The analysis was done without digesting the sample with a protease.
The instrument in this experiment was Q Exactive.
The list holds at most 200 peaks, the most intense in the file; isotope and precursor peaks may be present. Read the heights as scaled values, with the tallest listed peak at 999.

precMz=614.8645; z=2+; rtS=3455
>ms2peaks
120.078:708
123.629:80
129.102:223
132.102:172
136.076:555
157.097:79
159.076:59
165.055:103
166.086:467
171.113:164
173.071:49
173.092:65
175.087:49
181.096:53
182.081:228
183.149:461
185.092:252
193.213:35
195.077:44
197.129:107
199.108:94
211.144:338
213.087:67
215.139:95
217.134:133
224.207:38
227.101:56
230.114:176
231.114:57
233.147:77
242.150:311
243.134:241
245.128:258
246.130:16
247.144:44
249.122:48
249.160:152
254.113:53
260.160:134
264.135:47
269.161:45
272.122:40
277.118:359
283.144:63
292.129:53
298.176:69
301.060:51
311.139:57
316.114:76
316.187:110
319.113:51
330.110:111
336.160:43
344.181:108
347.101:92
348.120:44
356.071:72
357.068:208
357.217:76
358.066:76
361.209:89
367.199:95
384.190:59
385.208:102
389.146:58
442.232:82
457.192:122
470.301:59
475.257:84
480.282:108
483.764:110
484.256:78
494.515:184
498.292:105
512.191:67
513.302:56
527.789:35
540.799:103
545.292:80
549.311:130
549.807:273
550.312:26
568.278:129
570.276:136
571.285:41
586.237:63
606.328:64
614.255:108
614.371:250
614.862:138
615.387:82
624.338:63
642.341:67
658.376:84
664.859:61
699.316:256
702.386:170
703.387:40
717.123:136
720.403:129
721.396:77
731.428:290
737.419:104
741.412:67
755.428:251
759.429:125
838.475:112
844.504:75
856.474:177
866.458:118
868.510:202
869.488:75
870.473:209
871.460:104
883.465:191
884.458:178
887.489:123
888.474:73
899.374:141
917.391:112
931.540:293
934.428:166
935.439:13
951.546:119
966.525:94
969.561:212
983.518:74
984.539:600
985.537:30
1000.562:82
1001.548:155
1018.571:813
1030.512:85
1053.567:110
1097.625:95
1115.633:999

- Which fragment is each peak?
  132.102 is y1, 183.149 is a2, 211.144 is b2, 242.150 is y2-H2O, 243.134 is y2-NH3, 254.113 is internal PSS-H2O, 260.160 is y2, 272.122 is internal PSS, 298.176 is b3, 344.181 is y3-NH3, 357.217 is y6-H2O++, 361.209 is y3, 367.199 is b4-H2O, 385.208 is b4, 480.282 is b5-H2O, 498.292 is b5, 513.302 is internal PSSIK, 540.799 is b10-NH3++, 549.311 is b10++, 549.807 is y10-NH3++, 550.312 is y10-NH3++ M+1, 614.862 is precursor++, 642.341 is internal PSSIKE, 731.428 is y6, 737.419 is b7-H2O, 755.428 is b7, 868.510 is b8, 931.540 is y8, 951.546 is b9-H2O, 969.561 is b9, 1000.562 is y9-H2O, 1001.548 is y9-NH3, 1018.571 is y9, 1097.625 is b10, 1115.633 is y10

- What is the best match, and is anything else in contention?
  LPSSIKELTQL
Conf.: 0.99
Lower-ranked matches: none in contention